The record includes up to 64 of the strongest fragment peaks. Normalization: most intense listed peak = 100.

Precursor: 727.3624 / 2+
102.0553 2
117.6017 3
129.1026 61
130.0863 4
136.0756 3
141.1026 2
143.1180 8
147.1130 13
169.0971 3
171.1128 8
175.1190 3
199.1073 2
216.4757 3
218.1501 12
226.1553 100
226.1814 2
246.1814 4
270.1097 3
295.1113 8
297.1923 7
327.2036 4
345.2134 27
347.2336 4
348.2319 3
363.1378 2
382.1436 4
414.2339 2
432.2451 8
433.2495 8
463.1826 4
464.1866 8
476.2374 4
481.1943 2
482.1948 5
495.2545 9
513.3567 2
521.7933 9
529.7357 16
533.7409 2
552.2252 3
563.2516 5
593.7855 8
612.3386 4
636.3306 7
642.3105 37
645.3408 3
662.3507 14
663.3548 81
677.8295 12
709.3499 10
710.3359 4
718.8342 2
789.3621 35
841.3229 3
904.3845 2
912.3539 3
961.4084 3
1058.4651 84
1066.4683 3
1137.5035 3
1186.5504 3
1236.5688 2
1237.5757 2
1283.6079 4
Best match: VAPKPGDPSEEEAK
Estimated confidence: very strong
Alternative assignments: none close
Precursor error: +0.4 ppm | Share of listed intensity explained: 48% | Backbone bonds with an ion: 10 of 13 | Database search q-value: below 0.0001 | From protein: Uncharacterized protein (Esi_0069_0028, D8LRL0) | Protein positions: 92-105 | Neutral mass: 1452.710 Da | Order not shown by the fragments: P8-E10
Fragment matches:
102.0553 → E immonium
129.1026 → y1-18
130.0863 → y1-17
143.1180 → a2
147.1130 → y1
171.1128 → b2
218.1501 → y2
270.1097 → internal-PGD
297.1923 → internal-APK
476.2374 → y4
495.2545 → internal-PKPGD
529.7357 → y10(2+)
593.7855 → y11(2+)
642.3105 → y12(2+)
677.8295 → y13(2+)
789.3621 → y7
904.3845 → y8
961.4084 → y9
1058.4651 → y10
1186.5504 → y11
1236.5688 → b12
1237.5757 → b12+i
1283.6079 → y12

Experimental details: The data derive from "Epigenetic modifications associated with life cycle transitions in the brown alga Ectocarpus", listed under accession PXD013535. The sample material stems from Ectocarpus siliculosus. The sample: strain: Ec32; material: histones from isolated nuclei; extract: acid-extracted histones, SDS-PAGE gel band, protease digest. The sample was digested using trypsin. The mass spectrometer used was Q Exactive HF-X, with HCD as the fragmentation method.